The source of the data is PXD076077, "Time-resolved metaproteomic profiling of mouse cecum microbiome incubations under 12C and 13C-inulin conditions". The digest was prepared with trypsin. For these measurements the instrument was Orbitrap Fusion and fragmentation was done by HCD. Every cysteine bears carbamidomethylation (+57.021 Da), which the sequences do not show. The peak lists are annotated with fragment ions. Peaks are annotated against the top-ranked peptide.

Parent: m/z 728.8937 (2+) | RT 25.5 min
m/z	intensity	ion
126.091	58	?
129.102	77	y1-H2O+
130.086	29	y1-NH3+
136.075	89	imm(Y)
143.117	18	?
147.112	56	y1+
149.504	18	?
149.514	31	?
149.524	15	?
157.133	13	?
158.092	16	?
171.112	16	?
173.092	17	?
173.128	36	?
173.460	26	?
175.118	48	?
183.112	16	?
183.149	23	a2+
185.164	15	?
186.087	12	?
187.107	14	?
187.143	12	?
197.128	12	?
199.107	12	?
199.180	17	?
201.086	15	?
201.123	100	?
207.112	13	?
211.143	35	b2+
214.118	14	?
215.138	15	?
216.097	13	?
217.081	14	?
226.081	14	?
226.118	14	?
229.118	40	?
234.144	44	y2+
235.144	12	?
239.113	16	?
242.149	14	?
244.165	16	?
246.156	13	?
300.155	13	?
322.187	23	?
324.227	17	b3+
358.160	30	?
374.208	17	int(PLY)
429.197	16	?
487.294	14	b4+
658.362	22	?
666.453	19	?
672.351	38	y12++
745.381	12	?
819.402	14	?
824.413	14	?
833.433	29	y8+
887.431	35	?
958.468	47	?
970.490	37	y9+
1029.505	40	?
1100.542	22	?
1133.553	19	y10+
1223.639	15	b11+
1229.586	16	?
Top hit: LPLYHGVQSVESK (very strong)
Modified residues: none
Formula: C66H105N17O20
Calculated mass: 1455.7722 Da
Matched intensity: 34%
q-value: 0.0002
Precursor neutral mass: 1455.773 Da